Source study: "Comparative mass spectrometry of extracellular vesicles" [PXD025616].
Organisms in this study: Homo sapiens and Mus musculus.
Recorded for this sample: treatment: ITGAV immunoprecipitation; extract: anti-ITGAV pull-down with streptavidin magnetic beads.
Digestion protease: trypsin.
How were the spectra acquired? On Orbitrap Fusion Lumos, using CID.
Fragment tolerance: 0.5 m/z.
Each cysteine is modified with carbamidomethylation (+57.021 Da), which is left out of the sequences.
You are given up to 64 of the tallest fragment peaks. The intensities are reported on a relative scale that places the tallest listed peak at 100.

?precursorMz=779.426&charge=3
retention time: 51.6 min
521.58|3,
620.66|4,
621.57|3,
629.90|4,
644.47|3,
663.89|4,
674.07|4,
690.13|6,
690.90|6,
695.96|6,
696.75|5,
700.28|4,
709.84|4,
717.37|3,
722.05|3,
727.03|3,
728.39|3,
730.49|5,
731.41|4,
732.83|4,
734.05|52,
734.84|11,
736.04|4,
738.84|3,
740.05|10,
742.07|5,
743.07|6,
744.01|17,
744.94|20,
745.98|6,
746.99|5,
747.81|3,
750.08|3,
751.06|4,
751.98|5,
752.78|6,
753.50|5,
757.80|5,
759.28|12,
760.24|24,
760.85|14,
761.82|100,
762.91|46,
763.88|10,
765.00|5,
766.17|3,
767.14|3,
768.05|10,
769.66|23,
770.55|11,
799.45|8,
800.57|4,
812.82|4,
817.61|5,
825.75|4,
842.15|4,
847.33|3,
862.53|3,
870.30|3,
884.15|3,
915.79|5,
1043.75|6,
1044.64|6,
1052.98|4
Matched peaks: 769.66 [y15^2], 799.45 [b8], 800.57 [b8 13C]
Leading candidate: VSSQGNLIPARPAPAPPLYSSLT
Estimated confidence: weak
Lower-ranked matches: nothing close
Neutral mass: 2335.256 Da